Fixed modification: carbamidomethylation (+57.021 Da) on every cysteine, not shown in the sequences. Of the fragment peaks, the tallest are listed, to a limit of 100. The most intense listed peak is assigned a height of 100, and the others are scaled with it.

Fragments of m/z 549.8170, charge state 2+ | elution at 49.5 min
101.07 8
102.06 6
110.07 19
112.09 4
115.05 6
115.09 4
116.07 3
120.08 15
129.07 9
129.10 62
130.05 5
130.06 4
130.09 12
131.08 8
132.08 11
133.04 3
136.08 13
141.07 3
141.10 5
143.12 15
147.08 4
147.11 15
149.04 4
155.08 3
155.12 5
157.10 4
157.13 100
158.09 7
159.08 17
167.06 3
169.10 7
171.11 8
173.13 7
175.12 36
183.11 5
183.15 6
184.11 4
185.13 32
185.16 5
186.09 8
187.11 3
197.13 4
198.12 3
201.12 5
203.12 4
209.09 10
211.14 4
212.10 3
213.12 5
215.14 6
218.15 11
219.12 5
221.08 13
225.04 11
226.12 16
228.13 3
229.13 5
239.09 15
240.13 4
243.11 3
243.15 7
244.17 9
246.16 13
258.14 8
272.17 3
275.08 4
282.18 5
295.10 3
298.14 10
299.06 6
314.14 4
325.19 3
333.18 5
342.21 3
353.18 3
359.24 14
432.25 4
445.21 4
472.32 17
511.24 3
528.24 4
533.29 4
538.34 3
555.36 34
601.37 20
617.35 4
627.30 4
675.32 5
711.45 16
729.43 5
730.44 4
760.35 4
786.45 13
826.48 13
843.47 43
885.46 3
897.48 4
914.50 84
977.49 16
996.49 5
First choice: AIAGGQELLAR, probability 99%
Formula: C47H83N15O15 | Mass error: +0.1 ppm | Explained intensity: 42% | Bonds covered: 9 of 10 | Protein: Protein transport protein Sec31A (SEC31A, O94979) | Residues: 602-612 | Neutral mass: 1097.619 Da | Order not fixed by the main ion series: A1-I2
Interpreted peaks: 101.07 -> imm. Q, 102.06 -> imm. E, 112.09 -> imm. R-NH3, 157.13 -> a2, 158.09 -> y1-NH3, 175.12 -> y1, 185.13 -> b2, 186.09 -> int AGG, 229.13 -> y2-NH3, 243.11 -> int GGQ, 246.16 -> y2, 314.14 -> int AGGQ, 342.21 -> y3-NH3, 359.24 -> y3, 472.32 -> y4, 601.37 -> y5, 627.30 -> b7, 729.43 -> y6, 786.45 -> y7, 843.47 -> y8, 897.48 -> y9-NH3, 914.50 -> y9

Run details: The material is from Homo sapiens. Frag. method: HCD.